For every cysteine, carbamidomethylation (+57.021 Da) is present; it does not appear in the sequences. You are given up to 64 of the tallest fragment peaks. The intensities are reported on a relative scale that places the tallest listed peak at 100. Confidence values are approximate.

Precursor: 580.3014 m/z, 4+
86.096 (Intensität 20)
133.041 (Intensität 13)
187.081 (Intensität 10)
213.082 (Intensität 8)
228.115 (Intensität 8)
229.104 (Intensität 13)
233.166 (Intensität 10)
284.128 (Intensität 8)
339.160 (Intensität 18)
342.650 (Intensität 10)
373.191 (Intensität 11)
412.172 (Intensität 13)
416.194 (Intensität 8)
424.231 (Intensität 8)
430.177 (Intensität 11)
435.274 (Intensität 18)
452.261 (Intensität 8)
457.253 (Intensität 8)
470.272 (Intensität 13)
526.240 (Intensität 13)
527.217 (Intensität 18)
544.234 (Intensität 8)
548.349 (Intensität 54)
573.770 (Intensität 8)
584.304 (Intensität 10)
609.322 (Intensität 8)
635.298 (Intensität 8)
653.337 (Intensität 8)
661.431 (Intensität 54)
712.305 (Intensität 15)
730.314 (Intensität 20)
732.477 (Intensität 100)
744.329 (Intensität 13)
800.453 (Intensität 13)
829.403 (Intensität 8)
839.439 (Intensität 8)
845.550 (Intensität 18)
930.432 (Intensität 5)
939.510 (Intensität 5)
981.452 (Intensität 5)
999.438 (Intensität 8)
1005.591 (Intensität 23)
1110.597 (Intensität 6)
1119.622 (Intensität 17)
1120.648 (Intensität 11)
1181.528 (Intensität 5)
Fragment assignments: 435.274 y3 +FLR, 548.349 y4 +L, 661.431 y5 +I, 732.477 y6 +A, 845.550 y7 +I, 1005.591 y8 +C, 1119.622 y9 +N, 544.234 b5, 730.314 b6 +W, 999.438 b9 +PAT, 213.082 b2-NH3, 284.128 b3-NH3, 412.172 b4-NH3, 527.217 b5-NH3, 712.305 b6-H2O, 981.452 b9-H2O, 1181.528 b11-H2O, 86.096 imm. L/I, 133.041 imm. C(cam)
Top hit: QTAQDWPATSLNCIAILFLR (confidence 99%)
Mods: only the fixed ones
Molecular formula: C104H164N28O30S
Theoretical neutral mass: 2317.1889 Da
Mass error: -5.3 ppm
Matched intensity: 62%
Bonds covered: 10 of 19
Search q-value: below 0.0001
From protein: Small ribosomal subunit protein mS39 (PTCD3, Q96EY7)
Location: 566-585
Organism: Homo sapiens
Residues the ladder does not order: Q1-D5, P7-T9, S10-L11, F18-R20

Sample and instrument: Species sampled: Homo sapiens. Experimental condition: material: induced pluripotent stem cells; strain: 32R1-P32. The peptides result from digestion with trypsin. The instrument used was TripleTOF 5600.